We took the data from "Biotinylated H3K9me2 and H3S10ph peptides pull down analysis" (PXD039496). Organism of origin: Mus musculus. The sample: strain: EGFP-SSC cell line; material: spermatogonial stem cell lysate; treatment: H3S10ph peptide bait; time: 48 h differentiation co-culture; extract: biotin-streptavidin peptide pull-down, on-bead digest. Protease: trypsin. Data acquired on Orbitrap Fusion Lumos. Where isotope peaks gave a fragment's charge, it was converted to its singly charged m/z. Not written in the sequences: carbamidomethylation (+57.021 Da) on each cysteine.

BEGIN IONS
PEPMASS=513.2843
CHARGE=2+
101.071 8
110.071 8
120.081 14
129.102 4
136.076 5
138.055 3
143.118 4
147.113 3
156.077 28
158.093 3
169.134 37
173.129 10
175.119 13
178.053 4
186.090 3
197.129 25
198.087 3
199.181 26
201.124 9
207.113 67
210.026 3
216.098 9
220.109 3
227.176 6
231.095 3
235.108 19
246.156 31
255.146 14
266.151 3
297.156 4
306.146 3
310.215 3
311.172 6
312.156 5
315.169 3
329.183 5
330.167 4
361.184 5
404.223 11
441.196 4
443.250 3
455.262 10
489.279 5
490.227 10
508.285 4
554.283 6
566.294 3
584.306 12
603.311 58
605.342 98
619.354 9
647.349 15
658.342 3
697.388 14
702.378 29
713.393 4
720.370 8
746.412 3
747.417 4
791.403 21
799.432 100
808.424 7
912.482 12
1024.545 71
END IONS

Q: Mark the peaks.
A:
m/z 156.077: y1
m/z 255.146: y2
m/z 455.262: y4
m/z 584.306: y5
m/z 697.388: y6
m/z 912.482: y8
m/z 201.124: b2
m/z 329.183: b3
m/z 658.342: b6
m/z 566.294: y5-18
m/z 808.424: y7-17
m/z 404.223: y7-18^2+
m/z 311.172: b3-18
m/z 312.156: b3-17
m/z 554.283: b5-17
m/z 173.129: a2
m/z 101.071: imm(Q)
m/z 110.071: imm(H)

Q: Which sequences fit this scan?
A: ISQLESLVH - 99%

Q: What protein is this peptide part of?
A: Midasin (Mdn1, A2ANY6), residues 3292 to 3300.

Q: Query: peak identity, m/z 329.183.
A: The peak at m/z 329.183 is assigned to b3, which represents the first 3 residues (ISQ), charge 1+.

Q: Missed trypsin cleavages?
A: Missed sites: 0.

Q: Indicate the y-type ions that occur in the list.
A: y1, y2, y4, y5, y6 and y8.